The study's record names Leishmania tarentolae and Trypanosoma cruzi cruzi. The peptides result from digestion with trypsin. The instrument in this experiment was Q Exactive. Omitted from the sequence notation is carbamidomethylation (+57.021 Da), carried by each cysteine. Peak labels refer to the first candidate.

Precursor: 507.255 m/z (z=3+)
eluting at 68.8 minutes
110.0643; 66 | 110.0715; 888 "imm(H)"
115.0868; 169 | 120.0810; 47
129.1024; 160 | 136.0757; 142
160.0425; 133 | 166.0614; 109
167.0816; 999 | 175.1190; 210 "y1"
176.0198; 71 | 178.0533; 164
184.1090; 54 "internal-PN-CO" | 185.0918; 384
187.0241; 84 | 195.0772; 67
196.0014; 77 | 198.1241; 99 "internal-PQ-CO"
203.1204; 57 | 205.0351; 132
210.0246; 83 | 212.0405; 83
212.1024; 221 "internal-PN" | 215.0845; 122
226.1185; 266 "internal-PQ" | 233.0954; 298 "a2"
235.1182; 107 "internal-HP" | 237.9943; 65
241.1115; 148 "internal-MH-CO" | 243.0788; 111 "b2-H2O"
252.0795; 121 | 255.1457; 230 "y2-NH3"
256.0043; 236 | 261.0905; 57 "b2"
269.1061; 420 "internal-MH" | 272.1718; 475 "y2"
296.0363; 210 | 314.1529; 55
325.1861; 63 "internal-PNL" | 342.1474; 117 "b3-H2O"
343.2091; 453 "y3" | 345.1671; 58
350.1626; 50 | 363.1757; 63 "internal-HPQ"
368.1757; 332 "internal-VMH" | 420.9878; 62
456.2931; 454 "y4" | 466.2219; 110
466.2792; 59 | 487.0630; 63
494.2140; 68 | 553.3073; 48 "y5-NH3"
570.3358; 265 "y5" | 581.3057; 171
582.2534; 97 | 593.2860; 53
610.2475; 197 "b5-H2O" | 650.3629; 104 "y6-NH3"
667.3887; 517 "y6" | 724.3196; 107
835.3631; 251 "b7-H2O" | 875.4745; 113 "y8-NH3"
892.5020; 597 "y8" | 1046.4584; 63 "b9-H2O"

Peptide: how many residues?
It contains 13 residues.

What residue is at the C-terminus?
That is arginine (R).

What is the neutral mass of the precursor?
1518.743 Da, obtained as 3 × (m/z − 1.00728).

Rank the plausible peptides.
EMVMHPQPNLAPR
Confidence in the match: 99%

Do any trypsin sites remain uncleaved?
Missed cleavages: none.

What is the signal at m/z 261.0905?
The signal at m/z 261.0905 corresponds to b2, namely the first 2 residues (EM), charge 1+.

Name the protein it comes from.
Ubiquitin-like domain-containing protein (LtaPh_2522800, A0A640KJV3, Leishmania tarentolae), residues 203 to 215.